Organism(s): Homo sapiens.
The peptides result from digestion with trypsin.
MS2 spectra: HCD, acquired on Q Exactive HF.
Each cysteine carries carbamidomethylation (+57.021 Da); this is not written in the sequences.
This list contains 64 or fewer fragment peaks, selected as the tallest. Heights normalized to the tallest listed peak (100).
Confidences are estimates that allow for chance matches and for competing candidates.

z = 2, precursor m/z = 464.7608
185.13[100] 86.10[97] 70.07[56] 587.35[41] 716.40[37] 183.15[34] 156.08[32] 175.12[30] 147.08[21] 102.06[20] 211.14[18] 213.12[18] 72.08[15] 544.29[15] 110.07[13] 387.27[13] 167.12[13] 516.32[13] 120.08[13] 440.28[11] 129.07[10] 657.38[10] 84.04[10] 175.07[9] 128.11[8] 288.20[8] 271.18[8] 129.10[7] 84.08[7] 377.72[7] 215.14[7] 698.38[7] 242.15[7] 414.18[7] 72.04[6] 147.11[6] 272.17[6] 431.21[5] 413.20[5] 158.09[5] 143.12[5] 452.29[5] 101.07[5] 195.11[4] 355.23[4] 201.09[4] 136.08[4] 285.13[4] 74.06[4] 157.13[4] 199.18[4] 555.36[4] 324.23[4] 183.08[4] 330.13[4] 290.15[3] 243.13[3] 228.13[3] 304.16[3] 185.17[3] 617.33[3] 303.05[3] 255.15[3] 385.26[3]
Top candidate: [Acetyl]-GLEAEVLR
Confidence: likely
Alternatives: none found
Fragment matches: 72.04 [a1]; 72.08 [V immonium]; 84.04 [E-H2O immonium]; 86.10 [L/I immonium]; 102.06 [E immonium]; 158.09 [y1-NH3]; 175.12 [y1]; 183.08 [int. EA-H2O]; 185.13 [a2]; 195.11 [b2-H2O]; 201.09 [int. EA]; 213.12 [b2]; 215.14 [int. LE-CO]; 243.13 [int. LE]; 271.18 [y2-NH3]; 288.20 [y2]; 330.13 [int. EAE]; 387.27 [y3]; 516.32 [y4]; 587.35 [y5]; 698.38 [y6-H2O]; 716.40 [y6]